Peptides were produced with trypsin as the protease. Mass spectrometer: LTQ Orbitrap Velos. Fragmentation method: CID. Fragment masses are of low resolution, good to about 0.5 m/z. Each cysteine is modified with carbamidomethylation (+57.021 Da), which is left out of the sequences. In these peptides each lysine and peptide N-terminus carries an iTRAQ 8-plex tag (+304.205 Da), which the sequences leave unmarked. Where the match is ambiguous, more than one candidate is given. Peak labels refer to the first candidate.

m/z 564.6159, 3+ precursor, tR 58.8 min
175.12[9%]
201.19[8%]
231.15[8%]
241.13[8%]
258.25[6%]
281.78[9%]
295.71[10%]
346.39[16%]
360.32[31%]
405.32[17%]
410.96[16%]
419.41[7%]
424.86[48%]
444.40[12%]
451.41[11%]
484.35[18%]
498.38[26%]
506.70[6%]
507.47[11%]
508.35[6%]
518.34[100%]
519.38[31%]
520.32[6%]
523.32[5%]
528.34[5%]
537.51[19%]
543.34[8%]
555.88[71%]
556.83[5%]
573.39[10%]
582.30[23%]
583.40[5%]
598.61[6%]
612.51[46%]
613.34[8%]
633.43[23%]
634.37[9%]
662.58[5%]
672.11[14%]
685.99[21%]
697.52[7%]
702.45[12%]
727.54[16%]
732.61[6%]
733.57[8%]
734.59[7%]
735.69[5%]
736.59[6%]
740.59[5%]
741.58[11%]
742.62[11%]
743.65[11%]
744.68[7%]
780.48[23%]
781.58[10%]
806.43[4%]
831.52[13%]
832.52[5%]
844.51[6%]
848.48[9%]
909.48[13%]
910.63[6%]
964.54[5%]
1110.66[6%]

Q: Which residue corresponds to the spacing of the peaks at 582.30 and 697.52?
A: The step is 115.22; aspartate (D) has residue mass 115.03 and matches it.

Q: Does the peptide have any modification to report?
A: Yes. Reportable: oxidation on M9.

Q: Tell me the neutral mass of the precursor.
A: Mass (neutral) 1690.826 Da, computed as (m/z − 1.00728) × 3.

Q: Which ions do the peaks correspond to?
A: {"555.88": "b6++", "424.86": "b4++", "612.51": "b7++", "360.32": "b3++", "498.38": "b5++", "582.30": "y4", "685.99": "b8++", "702.45": "b3-NH3", "573.39": "b2-NH3", "295.71": "b2++", "848.48": "b4", "175.12": "y1", "231.15": "b1++", "697.52": "y5", "1110.66": "b6", "844.51": "y6", "583.40": "y4 M+1"}

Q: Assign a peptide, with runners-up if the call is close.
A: REEEFDLFM[Oxidation]R [99%]

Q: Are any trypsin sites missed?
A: 1 left uncut: after R1.

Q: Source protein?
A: SWI/SNF-related matrix-associated actin-dependent regulator of chromatin a2 (Smarca2, Q6DUH4, Rattus norvegicus), residues 1253 to 1262 (shared; other genes: 1).

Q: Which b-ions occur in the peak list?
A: b1, b2, b3, b4, b5, b6, b7 and b8.

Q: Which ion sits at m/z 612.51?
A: m/z 612.51 is due to b7++, that is, the first 7 residues (REEEFDL), charge 2+.